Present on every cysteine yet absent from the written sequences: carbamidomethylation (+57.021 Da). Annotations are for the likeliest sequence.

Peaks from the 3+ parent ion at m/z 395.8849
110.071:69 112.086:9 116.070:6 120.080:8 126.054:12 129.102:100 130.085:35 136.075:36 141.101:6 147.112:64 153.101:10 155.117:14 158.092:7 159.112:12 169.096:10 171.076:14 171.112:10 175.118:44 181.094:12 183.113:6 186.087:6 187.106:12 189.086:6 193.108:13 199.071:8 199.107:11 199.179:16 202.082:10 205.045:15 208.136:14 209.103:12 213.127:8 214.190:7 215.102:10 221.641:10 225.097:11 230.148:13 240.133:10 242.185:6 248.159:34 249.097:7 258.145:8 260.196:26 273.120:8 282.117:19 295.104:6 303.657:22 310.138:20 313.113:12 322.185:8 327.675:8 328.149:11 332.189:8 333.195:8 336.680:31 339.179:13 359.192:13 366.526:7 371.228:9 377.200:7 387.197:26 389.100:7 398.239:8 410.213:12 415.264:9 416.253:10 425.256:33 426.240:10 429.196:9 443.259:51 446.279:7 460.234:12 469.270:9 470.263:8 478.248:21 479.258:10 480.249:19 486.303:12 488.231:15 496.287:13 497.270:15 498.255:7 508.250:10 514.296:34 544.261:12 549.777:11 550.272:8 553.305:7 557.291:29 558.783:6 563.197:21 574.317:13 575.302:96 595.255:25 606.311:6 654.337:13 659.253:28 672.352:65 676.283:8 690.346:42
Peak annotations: y1+ +K = 147.112, y2+ +T = 248.159, y3+ +E = 377.200, y4+ +T = 478.248, y5+ +P = 575.302, y6+ +P = 672.352, y6++ = 336.680, b2+ +KI = 242.185, b4+ +NS = 443.259, b5+ +A = 514.296, y1-H2O+ = 129.102, y1-NH3+ = 130.085, y2-H2O+ = 230.148, y2-NH3++ = 116.070, y3-H2O+ = 359.192, y4-H2O+ = 460.234, y5-H2O+ = 557.291, y6-H2O+ = 654.337, y6-H2O++ = 327.675, b4-H2O++ = 213.127, b5-H2O+ = 496.287, b5-NH3+ = 497.270, a2+ = 214.190, a4+ = 415.264, a5+ = 486.303, int NSA = 273.120, int PTE-H2O = 310.138, int PTE = 328.149, int PTET = 429.196
Possible sequences: {"KINSAPPTETK": "very strong"}
Formula: C51H88N14O18; Calculated monoisotopic mass: 1184.6401 Da; Error: -6.1 ppm; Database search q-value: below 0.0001; Protein's organism: Homo sapiens; Order not fixed by the main ion series: K1-I2, N3-S4

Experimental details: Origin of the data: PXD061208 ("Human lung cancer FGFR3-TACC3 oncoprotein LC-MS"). Sample from Homo sapiens. The sample: strain: A549; material: cell lysate immunoprecipitate; extract: anti-FLAG immunoprecipitation. Digestion enzyme: trypsin. Acquisition: HCD on Orbitrap Exploris 480.